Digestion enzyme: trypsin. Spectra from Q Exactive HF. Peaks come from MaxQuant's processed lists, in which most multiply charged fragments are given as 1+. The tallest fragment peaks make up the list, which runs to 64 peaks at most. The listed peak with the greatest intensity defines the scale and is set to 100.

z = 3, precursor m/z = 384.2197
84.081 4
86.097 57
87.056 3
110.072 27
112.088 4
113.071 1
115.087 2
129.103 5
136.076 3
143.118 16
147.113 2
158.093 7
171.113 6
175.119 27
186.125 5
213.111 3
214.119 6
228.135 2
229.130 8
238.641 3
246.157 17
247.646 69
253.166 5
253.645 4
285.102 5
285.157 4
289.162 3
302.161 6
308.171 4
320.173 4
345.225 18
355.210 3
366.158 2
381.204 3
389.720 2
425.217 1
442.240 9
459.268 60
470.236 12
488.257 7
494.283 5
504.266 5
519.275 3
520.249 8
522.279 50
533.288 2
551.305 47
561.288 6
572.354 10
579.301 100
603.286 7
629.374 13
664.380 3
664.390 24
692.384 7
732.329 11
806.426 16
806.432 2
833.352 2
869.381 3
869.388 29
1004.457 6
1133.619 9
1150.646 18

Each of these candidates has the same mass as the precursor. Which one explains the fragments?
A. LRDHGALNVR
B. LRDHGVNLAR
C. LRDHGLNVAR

Option C. b and y ions matched to peaks: 6 for A, 7 for B and 10 for C.

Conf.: almost certain, 99%
Ions assigned: 86.10 L/I immonium; 87.06 N immonium; 110.07 H immonium; 112.09 R-NH3 immonium; 143.12 GL-CO internal; 158.09 y(1)-NH3; 171.11 GL internal; 175.12 y(1); 186.13 NV-CO internal; 214.12 NV internal; 228.14 LN internal; 229.13 y(2)-NH3; 246.16 y(2); 253.17 b(2)-NH3; 285.16 GLN internal; 308.17 HGL internal; 345.23 y(3); 442.24 y(4)-NH3; 459.27 y(4); 494.28 a(4); 504.27 b(4)-H2O; 522.28 b(4); 551.31 a(5); 561.29 b(5)-H2O; 572.35 y(5); 579.30 b(5); 629.37 y(6); 664.39 a(6); 692.38 b(6); 806.43 b(7); 1150.65 parent